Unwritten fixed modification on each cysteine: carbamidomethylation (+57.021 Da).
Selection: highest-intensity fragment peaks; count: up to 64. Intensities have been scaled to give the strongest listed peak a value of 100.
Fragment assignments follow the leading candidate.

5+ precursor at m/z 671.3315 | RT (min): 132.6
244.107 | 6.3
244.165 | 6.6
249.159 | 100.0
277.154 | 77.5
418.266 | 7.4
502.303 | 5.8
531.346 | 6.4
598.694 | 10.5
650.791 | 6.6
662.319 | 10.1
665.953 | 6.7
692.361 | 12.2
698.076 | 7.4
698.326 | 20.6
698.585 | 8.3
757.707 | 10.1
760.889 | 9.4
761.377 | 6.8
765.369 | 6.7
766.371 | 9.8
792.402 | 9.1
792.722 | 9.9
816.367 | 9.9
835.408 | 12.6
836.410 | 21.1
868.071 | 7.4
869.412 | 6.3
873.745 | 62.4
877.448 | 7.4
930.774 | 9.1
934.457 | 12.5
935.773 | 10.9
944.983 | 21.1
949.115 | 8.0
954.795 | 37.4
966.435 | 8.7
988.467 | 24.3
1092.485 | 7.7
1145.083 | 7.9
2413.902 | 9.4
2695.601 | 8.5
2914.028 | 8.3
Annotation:
244.107: int(GW)
249.159: a2
277.154: b2
418.266: y4
531.346: y5
692.361: y12^2+
760.889: y13^2+
792.402: y21^3+
835.408: y22^3+
873.745: y23^3+
935.773: y24^3+
954.795: y25^3+
988.467: y26^3+
Peptide candidates: {"IYLTGWDESQANHFAVHHDEEKDVITGLK": "fairly confident, 90%"}
Modified residues: none
Monoisotopic mass: 3351.6160 Da
Cleavages seen: 11 of 28
Protein: NADPH oxidase 2 (CYBB, P04839)
Position in protein: 478-506
Species: Homo sapiens
Observed mass: 3351.621 Da

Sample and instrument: Taxonomy: Homo sapiens. The sample: material: peripheral blood mononuclear cell nuclear extract; treatment: none (nuclear proteome); extract: nuclear extract, FASP digest; method: label-free, SAX fractionation; fraction: SAX pH 4. The technique used to fragment the peptides was HCD.